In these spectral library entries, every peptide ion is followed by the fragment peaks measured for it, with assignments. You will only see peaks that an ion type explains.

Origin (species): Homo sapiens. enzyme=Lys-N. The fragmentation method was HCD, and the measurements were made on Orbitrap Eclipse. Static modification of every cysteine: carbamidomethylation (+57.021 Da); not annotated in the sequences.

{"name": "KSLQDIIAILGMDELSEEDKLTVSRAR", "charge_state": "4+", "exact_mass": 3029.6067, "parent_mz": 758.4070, "moz": [227.18,399.74,435.26,465.79,572.31,587.83,645.98,652.35,683.68,685.38,687.36,695.87,752.41,798.47,807.92,816.93,869.51,874.44,930.59,939.96,940.47,959.48,959.97,968.47,982.59,1016.51,1025.02,1081.56,1095.67,1117.07], "h": [3,4,9,8,5,3,5,7,4,17,3,30,20,21,4,23,49,38,6,16,21,8,12,100,33,7,43,6,6,9], "annotation": ["internal-II","b7++","b8++","y8++","b5+","y10++","y17+++","y11++","y18+++","b6+","y12-NH3++","y12++","y13++","b7+","y14-H2O++","y14++","b8+","y15++","y8+","y16++","y16++ isotope","y17-H2O++","y17-NH3++","y17++","b9+","y18-NH3++","y18++","y19++","b10+","y20++"]}
Chance of being right: 99%

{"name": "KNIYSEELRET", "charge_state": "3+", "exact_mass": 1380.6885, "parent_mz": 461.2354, "moz": [136.08,356.23,405.21,518.29,588.32,606.33,629.32,647.33,735.37,776.37], "h": [100,27,26,94,21,20,17,70,27,28], "annotation": ["imm Y","b3+","y3+","y4+","b5-H2O+","b5+","y5-H2O+","y5+","b6+","y6+"]}
Chance of being right: 99%

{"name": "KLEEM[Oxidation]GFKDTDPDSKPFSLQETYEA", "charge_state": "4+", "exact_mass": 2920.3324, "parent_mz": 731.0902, "moz": [120.08,136.08,201.09,219.10,237.12,245.13,258.11,265.12,293.11,382.16,547.76,598.28,646.80,647.30,655.80,704.33,728.01,761.85,762.35,805.36,808.05,813.71,847.40,851.40,869.42,1026.47,1195.56,1310.60], "h": [11,100,53,8,7,6,6,15,15,6,6,6,5,12,60,6,7,8,8,8,9,8,6,10,9,6,5,13], "annotation": ["imm F","imm Y","y2-H2O+","y2+","internal-TY-CO","internal-PF","internal-QE","internal-TY","internal-YE","y3+","b9++","b10++","b11-H2O++","b5+","b11++","b6+","b19+++","b13++","b13++ isotope","b14++","y21+++","b21+++","b22+++","b7+","b15++","b18-NH3++","b10+","b11+"]}
Chance of being right: 99%